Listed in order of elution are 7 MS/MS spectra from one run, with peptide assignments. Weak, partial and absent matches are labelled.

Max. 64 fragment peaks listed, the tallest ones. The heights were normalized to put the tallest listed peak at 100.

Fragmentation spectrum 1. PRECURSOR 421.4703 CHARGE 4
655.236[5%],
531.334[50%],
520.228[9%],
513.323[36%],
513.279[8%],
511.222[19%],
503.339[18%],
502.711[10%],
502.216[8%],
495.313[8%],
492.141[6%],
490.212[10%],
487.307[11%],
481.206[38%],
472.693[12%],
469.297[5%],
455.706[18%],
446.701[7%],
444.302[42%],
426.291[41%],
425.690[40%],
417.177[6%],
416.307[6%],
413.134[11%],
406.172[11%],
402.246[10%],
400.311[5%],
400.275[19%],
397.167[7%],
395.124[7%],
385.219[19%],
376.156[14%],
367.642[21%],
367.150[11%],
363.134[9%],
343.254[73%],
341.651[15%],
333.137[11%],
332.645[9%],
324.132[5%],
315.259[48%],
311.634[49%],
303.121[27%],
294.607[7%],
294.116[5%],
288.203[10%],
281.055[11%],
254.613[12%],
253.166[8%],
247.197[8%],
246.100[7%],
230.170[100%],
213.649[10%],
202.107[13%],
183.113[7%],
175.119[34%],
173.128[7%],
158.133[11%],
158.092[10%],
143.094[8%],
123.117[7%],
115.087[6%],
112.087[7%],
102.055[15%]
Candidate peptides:
* (+229.16)-ITSLEVENQNLR with a calcium ion in place of two protons (+37.947 Da); the site is not settled | high, 90%
Protein match: Elongation factor 1-delta (Eef1d, P57776)
Residues: 84-95
Fragment matches:
655.236[5%] "?",
531.334[50%] "b3",
520.228[9%] "y8(2+)",
513.323[36%] "b3-H2O",
513.279[8%] "y4-NH3",
511.222[19%] "y8-H2O(2+)",
503.339[18%] "a3",
502.711[10%] "?",
502.216[8%] "?",
495.313[8%] "?",
492.141[6%] "?",
490.212[10%] "?",
487.307[11%] "?",
481.206[38%] "?",
472.693[12%] "?",
469.297[5%] "?",
455.706[18%] "y7(2+)",
446.701[7%] "y7-H2O(2+)",
444.302[42%] "b2",
426.291[41%] "b2-H2O",
425.690[40%] "?",
417.177[6%] "?",
416.307[6%] "a2",
413.134[11%] "?",
406.172[11%] "y6(2+)",
402.246[10%] "y3",
400.311[5%] "?",
400.275[19%] "?",
397.167[7%] "y6-H2O(2+)",
395.124[7%] "?",
385.219[19%] "y3-NH3",
376.156[14%] "?",
367.642[21%] "?",
367.150[11%] "?",
363.134[9%] "?",
343.254[73%] "b1",
341.651[15%] "?",
333.137[11%] "?",
332.645[9%] "?",
324.132[5%] "?",
315.259[48%] "a1",
311.634[49%] "?",
303.121[27%] "?",
294.607[7%] "?",
294.116[5%] "?",
288.203[10%] "y2",
281.055[11%] "?",
254.613[12%] "?",
253.166[8%] "?",
247.197[8%] "?",
246.100[7%] "?",
230.170[100%] "cleaved tag",
213.649[10%] "?",
202.107[13%] "?",
183.113[7%] "?",
175.119[34%] "y1",
173.128[7%] "?",
158.133[11%] "?",
158.092[10%] "y1-NH3",
143.094[8%] "?",
123.117[7%] "?",
115.087[6%] "?",
112.087[7%] "R-NH3 immonium",
102.055[15%] "E immonium"

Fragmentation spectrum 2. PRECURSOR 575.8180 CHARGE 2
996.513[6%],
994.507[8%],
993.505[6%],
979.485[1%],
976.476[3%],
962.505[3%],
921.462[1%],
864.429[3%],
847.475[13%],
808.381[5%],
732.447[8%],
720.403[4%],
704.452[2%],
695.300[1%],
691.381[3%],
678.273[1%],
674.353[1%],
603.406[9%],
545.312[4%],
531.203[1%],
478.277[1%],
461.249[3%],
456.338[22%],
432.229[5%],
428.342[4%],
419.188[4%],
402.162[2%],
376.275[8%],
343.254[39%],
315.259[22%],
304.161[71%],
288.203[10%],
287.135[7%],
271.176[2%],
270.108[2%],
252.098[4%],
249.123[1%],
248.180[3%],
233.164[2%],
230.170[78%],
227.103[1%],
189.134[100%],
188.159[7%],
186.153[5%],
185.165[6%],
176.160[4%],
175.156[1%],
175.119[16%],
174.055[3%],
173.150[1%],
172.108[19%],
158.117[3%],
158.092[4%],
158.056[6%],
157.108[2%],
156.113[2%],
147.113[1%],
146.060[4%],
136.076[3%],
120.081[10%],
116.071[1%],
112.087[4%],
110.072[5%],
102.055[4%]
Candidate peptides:
* (+229.16)-IIFEDD(+14.02)R | high, 85%
* (+229.16)-IIFEDDR(+14.02) | very low, 5%
These differ only in where the modification sits.
Share of listed intensity explained: 56%
Protein match: Adenosine 5'-monophosphoramidase HINT1 (Hint1, P70349)
Residues: 31-37
Fragment matches (best match):
996.513[6%] "?",
994.507[8%] "?",
993.505[6%] "?",
979.485[1%] "?",
976.476[3%] "?",
962.505[3%] "?",
921.462[1%] "?",
864.429[3%] "?",
847.475[13%] "b5",
808.381[5%] "y6",
732.447[8%] "b4",
720.403[4%] "?",
704.452[2%] "a4",
695.300[1%] "y5",
691.381[3%] "?",
678.273[1%] "y5-NH3",
674.353[1%] "?",
603.406[9%] "b3",
545.312[4%] "?",
531.203[1%] "y4-NH3",
478.277[1%] "?",
461.249[3%] "?",
456.338[22%] "b2",
432.229[5%] "?",
428.342[4%] "a2",
419.188[4%] "y3",
402.162[2%] "y3-NH3",
376.275[8%] "?",
343.254[39%] "b1",
315.259[22%] "a1",
304.161[71%] "y2",
288.203[10%] "?",
287.135[7%] "y2-NH3",
271.176[2%] "?",
270.108[2%] "?",
252.098[4%] "?",
249.123[1%] "?",
248.180[3%] "?",
233.164[2%] "?",
230.170[78%] "cleaved tag",
227.103[1%] "?",
189.134[100%] "?",
188.159[7%] "?",
186.153[5%] "?",
185.165[6%] "?",
176.160[4%] "?",
175.156[1%] "?",
175.119[16%] "y1",
174.055[3%] "?",
173.150[1%] "?",
172.108[19%] "?",
158.117[3%] "?",
158.092[4%] "y1-NH3",
158.056[6%] "?",
157.108[2%] "y1-H2O",
156.113[2%] "?",
147.113[1%] "?",
146.060[4%] "?",
136.076[3%] "?",
120.081[10%] "F immonium",
116.071[1%] "?",
112.087[4%] "R-NH3 immonium",
110.072[5%] "?",
102.055[4%] "E immonium"

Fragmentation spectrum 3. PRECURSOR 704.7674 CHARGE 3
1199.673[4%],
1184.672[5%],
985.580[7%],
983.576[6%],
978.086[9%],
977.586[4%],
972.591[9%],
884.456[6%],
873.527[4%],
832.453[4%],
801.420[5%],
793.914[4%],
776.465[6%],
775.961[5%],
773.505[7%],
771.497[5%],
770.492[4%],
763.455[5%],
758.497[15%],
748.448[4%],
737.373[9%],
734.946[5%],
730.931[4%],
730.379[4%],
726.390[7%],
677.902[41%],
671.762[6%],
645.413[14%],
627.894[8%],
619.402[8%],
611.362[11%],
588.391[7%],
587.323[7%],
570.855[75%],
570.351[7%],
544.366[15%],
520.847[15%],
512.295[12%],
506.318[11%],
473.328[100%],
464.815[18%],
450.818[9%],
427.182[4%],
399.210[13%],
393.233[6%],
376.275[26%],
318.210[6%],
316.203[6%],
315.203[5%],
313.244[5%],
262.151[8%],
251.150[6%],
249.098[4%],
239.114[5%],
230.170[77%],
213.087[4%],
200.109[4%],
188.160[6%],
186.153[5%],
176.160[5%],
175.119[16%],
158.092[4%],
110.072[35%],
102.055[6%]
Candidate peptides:
* (+229.16)-LK(+100.02)K(+229.16)PDVDITAPK(+229.16) | high, 85%
* something unlisted | very low, 15%
Share of listed intensity explained: 54%
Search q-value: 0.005
Protein match: AHNAK nucleoprotein (Ahnak, E9Q616)
Residues: 3101-3112
Fragment matches:
1199.673[4%] "?",
1184.672[5%] "y9",
985.580[7%] "?",
983.576[6%] "?",
978.086[9%] "?",
977.586[4%] "?",
972.591[9%] "y7",
884.456[6%] "?",
873.527[4%] "y6",
832.453[4%] "?",
801.420[5%] "?",
793.914[4%] "?",
776.465[6%] "b9-H2O(2+) isotope",
775.961[5%] "b9-H2O(2+)",
773.505[7%] "?",
771.497[5%] "?",
770.492[4%] "?",
763.455[5%] "?",
758.497[15%] "y5",
748.448[4%] "?",
737.373[9%] "?",
734.946[5%] "?",
730.931[4%] "?",
730.379[4%] "?",
726.390[7%] "?",
677.902[41%] "b7(2+)",
671.762[6%] "?",
645.413[14%] "y4",
627.894[8%] "?",
619.402[8%] "?",
611.362[11%] "?",
588.391[7%] "?",
587.323[7%] "?",
570.855[75%] "b5(2+)",
570.351[7%] "?",
544.366[15%] "y3",
520.847[15%] "?",
512.295[12%] "?",
506.318[11%] "?",
473.328[100%] "y2",
464.815[18%] "b3(2+)",
450.818[9%] "?",
427.182[4%] "internal-PDVD",
399.210[13%] "?",
393.233[6%] "?",
376.275[26%] "y1",
318.210[6%] "?",
316.203[6%] "?",
315.203[5%] "?",
313.244[5%] "?",
262.151[8%] "?",
251.150[6%] "?",
249.098[4%] "?",
239.114[5%] "?",
230.170[77%] "cleaved tag",
213.087[4%] "internal-PD",
200.109[4%] "?",
188.160[6%] "?",
186.153[5%] "?",
176.160[5%] "?",
175.119[16%] "?",
158.092[4%] "?",
110.072[35%] "?",
102.055[6%] "?"

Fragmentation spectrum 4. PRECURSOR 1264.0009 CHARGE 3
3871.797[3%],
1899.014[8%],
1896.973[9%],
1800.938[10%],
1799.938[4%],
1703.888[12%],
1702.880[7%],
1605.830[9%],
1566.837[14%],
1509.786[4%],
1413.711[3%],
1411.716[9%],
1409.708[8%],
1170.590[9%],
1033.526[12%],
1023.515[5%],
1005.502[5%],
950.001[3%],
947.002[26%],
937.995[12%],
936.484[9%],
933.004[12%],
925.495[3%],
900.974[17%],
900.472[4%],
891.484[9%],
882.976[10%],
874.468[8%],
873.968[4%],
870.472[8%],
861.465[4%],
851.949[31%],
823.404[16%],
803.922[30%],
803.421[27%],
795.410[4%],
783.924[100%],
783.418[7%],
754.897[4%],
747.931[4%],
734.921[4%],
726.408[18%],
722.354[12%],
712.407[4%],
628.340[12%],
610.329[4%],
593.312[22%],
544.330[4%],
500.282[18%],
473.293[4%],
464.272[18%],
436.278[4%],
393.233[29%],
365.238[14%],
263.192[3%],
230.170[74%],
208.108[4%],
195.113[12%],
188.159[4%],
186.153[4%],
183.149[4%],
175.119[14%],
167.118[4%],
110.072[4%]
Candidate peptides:
* (+229.16)-YAEETLSAK(+229.16)DPTQPPPPPLQHYLEQPVER at M+1 | very high, 99%
Share of listed intensity explained: 88%
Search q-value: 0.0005
Protein match: Obscurin (Obscn, A2AAJ9)
Residues: 6756-6784
Fragment matches:
3871.797[3%] "?",
1899.014[8%] "?",
1896.973[9%] "y16",
1800.938[10%] "y15 isotope",
1799.938[4%] "y15",
1703.888[12%] "y14 isotope",
1702.880[7%] "y14",
1605.830[9%] "y13",
1566.837[14%] "b10",
1509.786[4%] "?",
1413.711[3%] "?",
1411.716[9%] "y11",
1409.708[8%] "?",
1170.590[9%] "y9",
1033.526[12%] "y8",
1023.515[5%] "b7",
1005.502[5%] "b7-H2O",
950.001[3%] "?",
947.002[26%] "b13(2+)",
937.995[12%] "b13-H2O(2+)",
936.484[9%] "b6",
933.004[12%] "?",
925.495[3%] "?",
900.974[17%] "y15(2+) isotope",
900.472[4%] "y15(2+)",
891.484[9%] "?",
882.976[10%] "b12(2+)",
874.468[8%] "b12-NH3(2+)",
873.968[4%] "b12-H2O(2+)",
870.472[8%] "y7",
861.465[4%] "?",
851.949[31%] "y14(2+)",
823.404[16%] "b5",
803.922[30%] "y13(2+) isotope",
803.421[27%] "y13(2+)",
795.410[4%] "a5",
783.924[100%] "b10(2+)",
783.418[7%] "?",
754.897[4%] "y12(2+)",
747.931[4%] "?",
734.921[4%] "?",
726.408[18%] "b9(2+)",
722.354[12%] "b4",
712.407[4%] "?",
628.340[12%] "y5",
610.329[4%] "y5-H2O",
593.312[22%] "b3",
544.330[4%] "internal-AK(+229.16)D",
500.282[18%] "y4",
473.293[4%] "internal-K(+229.16)D",
464.272[18%] "b2",
436.278[4%] "a2",
393.233[29%] "b1",
365.238[14%] "a1",
263.192[3%] "?",
230.170[74%] "cleaved tag",
208.108[4%] "?",
195.113[12%] "internal-PP",
188.159[4%] "?",
186.153[4%] "?",
183.149[4%] "?",
175.119[14%] "y1",
167.118[4%] "internal-PP-CO",
110.072[4%] "H immonium"

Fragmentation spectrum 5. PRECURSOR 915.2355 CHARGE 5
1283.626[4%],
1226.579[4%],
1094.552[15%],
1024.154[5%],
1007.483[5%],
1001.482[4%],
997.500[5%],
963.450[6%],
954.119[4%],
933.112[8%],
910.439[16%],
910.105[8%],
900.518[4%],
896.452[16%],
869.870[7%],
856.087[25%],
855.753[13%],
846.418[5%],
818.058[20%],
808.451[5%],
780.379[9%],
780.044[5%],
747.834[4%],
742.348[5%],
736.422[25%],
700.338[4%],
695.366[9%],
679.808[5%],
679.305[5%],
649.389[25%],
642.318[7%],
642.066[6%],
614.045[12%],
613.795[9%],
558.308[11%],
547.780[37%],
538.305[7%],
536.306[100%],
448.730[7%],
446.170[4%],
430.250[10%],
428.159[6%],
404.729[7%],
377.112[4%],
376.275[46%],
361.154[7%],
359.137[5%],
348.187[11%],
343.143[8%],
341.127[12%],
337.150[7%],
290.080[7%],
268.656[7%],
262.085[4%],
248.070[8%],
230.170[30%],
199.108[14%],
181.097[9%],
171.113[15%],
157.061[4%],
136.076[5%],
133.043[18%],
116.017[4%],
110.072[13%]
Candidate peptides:
* (+229.16)-AEQHLMC(+57.02)EEHEDEK(+229.16)INIYC(+57.02)LSC(+57.02)EVPTC(+57.02)SLC(+57.02)K(+229.16) at M+2 | high, 95%
Share of listed intensity explained: 86%
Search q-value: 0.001
Protein match: Tripartite motif-containing protein 54 (Trim54, Q9ERP3)
Residues: 120-150
Fragment matches:
1283.626[4%] "?",
1226.579[4%] "b16(2+)",
1094.552[15%] "y7",
1024.154[5%] "?",
1007.483[5%] "?",
1001.482[4%] "?",
997.500[5%] "y6",
963.450[6%] "b19(3+)",
954.119[4%] "?",
933.112[8%] "?",
910.439[16%] "b18(3+) isotope",
910.105[8%] "b18(3+)",
900.518[4%] "?",
896.452[16%] "y5",
869.870[7%] "b12(2+)",
856.087[25%] "b17(3+) isotope",
855.753[13%] "b17(3+)",
846.418[5%] "?",
818.058[20%] "b16(3+)",
808.451[5%] "b5",
780.379[9%] "b15(3+) isotope",
780.044[5%] "b15(3+)",
747.834[4%] "b10(2+)",
742.348[5%] "b14(3+)",
736.422[25%] "y4",
700.338[4%] "?",
695.366[9%] "b4",
679.808[5%] "b9(2+) isotope",
679.305[5%] "b9(2+)",
649.389[25%] "y3",
642.318[7%] "?",
642.066[6%] "?",
614.045[12%] "?",
613.795[9%] "?",
558.308[11%] "b3",
547.780[37%] "y7(2+)",
538.305[7%] "?",
536.306[100%] "y2",
448.730[7%] "y5(2+)",
446.170[4%] "internal-PTC(+57.02)S",
430.250[10%] "b2",
428.159[6%] "?",
404.729[7%] "b5(2+)",
377.112[4%] "internal-SC(+57.02)E",
376.275[46%] "y1",
361.154[7%] "internal-C(+57.02)LS",
359.137[5%] "internal-PTC(+57.02)",
348.187[11%] "b4(2+)",
343.143[8%] "internal-C(+57.02)LS-H2O",
341.127[12%] "internal-PTC(+57.02)-H2O",
337.150[7%] "?",
290.080[7%] "internal-C(+57.02)E",
268.656[7%] "y2(2+)",
262.085[4%] "internal-TC(+57.02)",
248.070[8%] "internal-SC(+57.02)",
230.170[30%] "cleaved tag",
199.108[14%] "internal-PT",
181.097[9%] "internal-PT-H2O",
171.113[15%] "internal-PT-CO",
157.061[4%] "?",
136.076[5%] "Y immonium",
133.043[18%] "C(cam) immonium",
116.017[4%] "?",
110.072[13%] "H immonium"

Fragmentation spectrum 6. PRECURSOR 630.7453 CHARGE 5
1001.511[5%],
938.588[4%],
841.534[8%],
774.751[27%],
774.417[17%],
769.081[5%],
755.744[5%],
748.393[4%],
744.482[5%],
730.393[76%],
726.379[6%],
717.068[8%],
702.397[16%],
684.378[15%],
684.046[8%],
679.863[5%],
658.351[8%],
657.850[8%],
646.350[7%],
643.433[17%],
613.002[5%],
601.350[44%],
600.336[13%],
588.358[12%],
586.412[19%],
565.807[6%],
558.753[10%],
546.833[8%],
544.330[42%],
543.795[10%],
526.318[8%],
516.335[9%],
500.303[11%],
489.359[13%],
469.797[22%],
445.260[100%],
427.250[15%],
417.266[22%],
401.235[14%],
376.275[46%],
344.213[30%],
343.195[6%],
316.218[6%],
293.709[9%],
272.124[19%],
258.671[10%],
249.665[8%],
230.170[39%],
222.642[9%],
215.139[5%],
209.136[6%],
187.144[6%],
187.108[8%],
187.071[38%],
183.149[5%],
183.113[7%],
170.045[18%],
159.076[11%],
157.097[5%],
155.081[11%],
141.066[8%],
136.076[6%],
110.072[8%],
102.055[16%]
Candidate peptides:
* (+229.16)-NTVGEVGDVITIQVHDIPGPPTGPIK(+229.16) with a potassium ion in place of a proton (+37.956 Da); the site is not settled | high, 90%
Protein match: Titin (Ttn, A2ASS6)
Residues: 22931-22956
Fragment matches:
1001.511[5%] "b8",
938.588[4%] "y7",
841.534[8%] "y6",
774.751[27%] "y20(3+) isotope",
774.417[17%] "y20(3+)",
769.081[5%] "?",
755.744[5%] "?",
748.393[4%] "y12(2+)",
744.482[5%] "y5",
730.393[76%] "b5",
726.379[6%] "?",
717.068[8%] "y18(3+)",
702.397[16%] "a5",
684.378[15%] "y17(3+) isotope",
684.046[8%] "y17(3+)",
679.863[5%] "y11(2+)",
658.351[8%] "?",
657.850[8%] "?",
646.350[7%] "y16(3+)",
643.433[17%] "y4",
613.002[5%] "?",
601.350[44%] "b4",
600.336[13%] "?",
588.358[12%] "?",
586.412[19%] "y3",
565.807[6%] "?",
558.753[10%] "?",
546.833[8%] "y9(2+)",
544.330[42%] "b3",
543.795[10%] "?",
526.318[8%] "b3-H2O",
516.335[9%] "a3",
500.303[11%] "?",
489.359[13%] "y2",
469.797[22%] "y7(2+)",
445.260[100%] "b2",
427.250[15%] "b2-H2O",
417.266[22%] "a2",
401.235[14%] "?",
376.275[46%] "y1",
344.213[30%] "b1",
343.195[6%] "internal-TIQ",
316.218[6%] "a1",
293.709[9%] "y3(2+)",
272.124[19%] "internal-VGD",
258.671[10%] "?",
249.665[8%] "?",
230.170[39%] "cleaved tag",
222.642[9%] "?",
215.139[5%] "internal-IT",
209.136[6%] "?",
187.144[6%] "internal-IT-CO",
187.108[8%] "?",
187.071[38%] "internal-GE",
183.149[5%] "?",
183.113[7%] "?",
170.045[18%] "?",
159.076[11%] "internal-TG",
157.097[5%] "internal-VG",
155.081[11%] "internal-PG",
141.066[8%] "internal-TG-H2O",
136.076[6%] "?",
110.072[8%] "H immonium",
102.055[16%] "E immonium"

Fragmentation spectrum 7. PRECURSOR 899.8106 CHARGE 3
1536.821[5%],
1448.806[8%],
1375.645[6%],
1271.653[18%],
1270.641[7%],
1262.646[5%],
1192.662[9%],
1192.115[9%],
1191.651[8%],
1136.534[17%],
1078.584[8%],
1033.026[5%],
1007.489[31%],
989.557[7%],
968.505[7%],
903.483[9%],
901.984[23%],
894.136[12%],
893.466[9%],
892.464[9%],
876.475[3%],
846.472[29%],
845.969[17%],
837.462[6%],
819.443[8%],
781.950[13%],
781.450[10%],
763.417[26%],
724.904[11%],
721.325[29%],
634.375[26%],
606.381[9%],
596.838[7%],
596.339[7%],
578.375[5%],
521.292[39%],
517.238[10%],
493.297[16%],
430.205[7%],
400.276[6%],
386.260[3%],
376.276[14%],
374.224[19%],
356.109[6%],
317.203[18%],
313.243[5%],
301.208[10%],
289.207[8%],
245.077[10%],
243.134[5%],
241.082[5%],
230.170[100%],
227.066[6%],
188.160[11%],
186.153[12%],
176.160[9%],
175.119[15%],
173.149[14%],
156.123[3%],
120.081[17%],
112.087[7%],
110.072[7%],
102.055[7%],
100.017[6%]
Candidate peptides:
* (+229.16)-SGFIEEDELGSILK(+229.16)GFSSD(-18.01)AR | moderate, 70%
* (+229.16)-SGFIEEDELGSILK(+229.16)GFSS(-18.01)DAR | very low, 15%
* something unlisted | very low, 15%
These differ only in where the modification sits.
Protein match: Parvalbumin alpha (Pvalb, P32848)
Residues: 56-76
Fragment matches (best match):
1536.821[5%] "?",
1448.806[8%] "y12",
1375.645[6%] "b11-H2O",
1271.653[18%] "?",
1270.641[7%] "?",
1262.646[5%] "?",
1192.662[9%] "?",
1192.115[9%] "?",
1191.651[8%] "?",
1136.534[17%] "b8",
1078.584[8%] "y8",
1033.026[5%] "?",
1007.489[31%] "b7",
989.557[7%] "?",
968.505[7%] "?",
903.483[9%] "y15(2+)",
901.984[23%] "?",
894.136[12%] "precursor-NH3(3+)",
893.466[9%] "b6 isotope",
892.464[9%] "b6",
876.475[3%] "?",
846.472[29%] "y14(2+) isotope",
845.969[17%] "y14(2+)",
837.462[6%] "y14-NH3(2+)",
819.443[8%] "?",
781.950[13%] "y13(2+) isotope",
781.450[10%] "y13(2+)",
763.417[26%] "b5",
724.904[11%] "y12(2+)",
721.325[29%] "y7",
634.375[26%] "b4",
606.381[9%] "a4",
596.838[7%] "y9(2+) isotope",
596.339[7%] "y9(2+)",
578.375[5%] "?",
521.292[39%] "b3",
517.238[10%] "y5",
493.297[16%] "a3",
430.205[7%] "y4",
400.276[6%] "?",
386.260[3%] "?",
376.276[14%] "?",
374.224[19%] "b2",
356.109[6%] "?",
317.203[18%] "b1",
313.243[5%] "?",
301.208[10%] "?",
289.207[8%] "a1",
245.077[10%] "internal-ED",
243.134[5%] "internal-IE",
241.082[5%] "?",
230.170[100%] "cleaved tag",
227.066[6%] "internal-ED-H2O",
188.160[11%] "?",
186.153[12%] "?",
176.160[9%] "?",
175.119[15%] "y1",
173.149[14%] "?",
156.123[3%] "?",
120.081[17%] "F immonium",
112.087[7%] "R-NH3 immonium",
110.072[7%] "?",
102.055[7%] "E immonium",
100.017[6%] "?"

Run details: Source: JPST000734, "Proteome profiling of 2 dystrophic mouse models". This one is from Mus musculus. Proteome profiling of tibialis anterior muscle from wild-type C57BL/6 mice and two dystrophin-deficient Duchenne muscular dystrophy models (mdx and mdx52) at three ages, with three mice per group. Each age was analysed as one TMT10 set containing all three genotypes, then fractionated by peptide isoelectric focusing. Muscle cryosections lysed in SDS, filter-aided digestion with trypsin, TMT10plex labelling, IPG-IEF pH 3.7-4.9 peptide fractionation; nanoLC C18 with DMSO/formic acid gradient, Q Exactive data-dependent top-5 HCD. Sample details: strain: C57BL/6 background; material: tibialis anterior muscle; health: mixed: healthy and Duchenne muscular dystrophy models; multiplexed genotypes: wild type, mdx, mdx52 (3 mice each); fraction: IEF fraction 50. Peptides were produced with trypsin as the protease. The mass spectrometer used was Q Exactive, with HCD as the fragmentation method.